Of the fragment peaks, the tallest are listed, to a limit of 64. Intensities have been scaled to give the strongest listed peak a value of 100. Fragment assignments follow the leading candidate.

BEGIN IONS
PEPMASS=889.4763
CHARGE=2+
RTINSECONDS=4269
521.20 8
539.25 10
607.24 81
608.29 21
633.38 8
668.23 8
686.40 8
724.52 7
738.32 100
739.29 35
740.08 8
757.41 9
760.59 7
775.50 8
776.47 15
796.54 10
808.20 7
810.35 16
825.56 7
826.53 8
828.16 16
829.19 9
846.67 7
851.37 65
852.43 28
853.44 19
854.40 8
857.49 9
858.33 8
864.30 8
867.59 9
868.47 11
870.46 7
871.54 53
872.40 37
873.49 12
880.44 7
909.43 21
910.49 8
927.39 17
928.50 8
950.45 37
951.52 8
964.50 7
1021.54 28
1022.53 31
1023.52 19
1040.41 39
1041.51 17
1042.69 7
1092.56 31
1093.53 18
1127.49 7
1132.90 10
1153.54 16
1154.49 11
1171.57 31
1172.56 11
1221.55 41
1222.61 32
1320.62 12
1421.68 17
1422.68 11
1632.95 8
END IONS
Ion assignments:
mz,ion
607.24,y5
738.32,y6
851.37,y7
964.50,y8
1092.56,y10
1221.55,y11
1320.62,y12
1421.68,y13
796.54,y15++
686.40,b7
927.39,b10
1040.41,b11
1171.57,b12
539.25,b6-H2O
668.23,b7-H2O
909.43,b10-H2O
1022.53,b11-H2O
1153.54,b12-H2O
880.44,parent-H2O++
608.29,y5 13C
739.29,y6 13C
852.43,y7 13C
910.49,b10-H2O 13C
928.50,b10 13C
1023.52,b11-H2O 13C
1041.51,b11 13C
1093.53,y10 13C
1154.49,b12-H2O 13C
1172.56,b12 13C
1222.61,y11 13C
1422.68,y13 13C
Top hit: EGGITVEGAILMPSYIK [0.75]; else EGGITVEAGILMPSYIK [0.20]
These differ by one swap of neighbours.
Measured neutral mass: 1776.938 Da

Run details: enzyme=trypsin. The spectra come from LTQ Orbitrap Velos, and fragmentation was by CID. The fragment scans are low resolution (about ±0.5 m/z).